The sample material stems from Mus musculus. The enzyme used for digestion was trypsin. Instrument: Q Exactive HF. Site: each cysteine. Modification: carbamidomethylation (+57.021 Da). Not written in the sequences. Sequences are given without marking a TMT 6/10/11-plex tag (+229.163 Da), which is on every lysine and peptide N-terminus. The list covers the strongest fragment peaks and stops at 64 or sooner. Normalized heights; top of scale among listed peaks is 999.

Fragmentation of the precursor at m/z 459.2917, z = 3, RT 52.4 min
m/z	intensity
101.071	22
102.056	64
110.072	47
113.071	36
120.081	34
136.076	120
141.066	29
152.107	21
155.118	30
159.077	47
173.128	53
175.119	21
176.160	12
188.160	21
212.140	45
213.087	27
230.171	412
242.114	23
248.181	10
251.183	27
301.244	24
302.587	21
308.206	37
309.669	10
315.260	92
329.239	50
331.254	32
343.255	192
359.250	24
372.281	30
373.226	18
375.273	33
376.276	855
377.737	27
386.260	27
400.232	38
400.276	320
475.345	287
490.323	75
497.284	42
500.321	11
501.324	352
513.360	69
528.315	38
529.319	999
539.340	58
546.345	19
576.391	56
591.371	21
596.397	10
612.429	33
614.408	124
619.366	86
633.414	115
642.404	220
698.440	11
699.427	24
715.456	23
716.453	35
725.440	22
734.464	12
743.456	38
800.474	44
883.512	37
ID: LGELTGTVK
Confidence: secure, 99%
Elemental formula: C56[13C]8H112N12[15N]2O18
From protein: Mitochondrial import inner membrane translocase subunit TIM44 (Timm44, O35857)
Taxon: Mus musculus
Measured neutral mass: 1374.853 Da
Labelled peaks: {"y1": 376.276, "y2": 475.345, "y3": 576.391, "y4": 633.414, "y5": 734.464, "b1": 343.255, "b2": 400.276, "b3": 529.319, "b4": 642.404, "b5": 743.456, "b6": 800.474, "y1-NH3": 359.250, "y4-H2O^2+": 308.206, "y5-H2O": 716.453, "b5-H2O": 725.440, "b7-H2O": 883.512, "a1": 315.260, "a2": 372.281, "a3": 501.324, "a4": 614.408, "a5": 715.456, "int(TG-H2O)": 141.066, "int(TG)": 159.077, "Imm-E": 102.056, "whole tag": 230.171}